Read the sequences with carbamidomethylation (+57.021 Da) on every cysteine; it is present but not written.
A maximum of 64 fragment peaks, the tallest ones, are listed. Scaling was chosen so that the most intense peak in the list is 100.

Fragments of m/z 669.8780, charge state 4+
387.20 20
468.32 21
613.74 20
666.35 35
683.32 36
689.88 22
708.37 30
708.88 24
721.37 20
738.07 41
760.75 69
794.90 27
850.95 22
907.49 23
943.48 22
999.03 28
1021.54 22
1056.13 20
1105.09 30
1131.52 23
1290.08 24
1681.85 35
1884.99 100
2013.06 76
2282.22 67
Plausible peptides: {"ALIVAPVQALIGDAHGLNTLEHQPAK": "strong"}
Modifications: none | Matched intensity: 43% | Bond coverage: 7 of 25 | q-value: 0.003
Marked peaks: b5 468.32, y13++ 708.37, y22+++ 760.75, y16++ 850.95, y17++ 907.49, y21++ 1105.09, y18 1884.99, y19 2013.06

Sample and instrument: Enzyme: trypsin. The peptides were measured on timsTOF HT.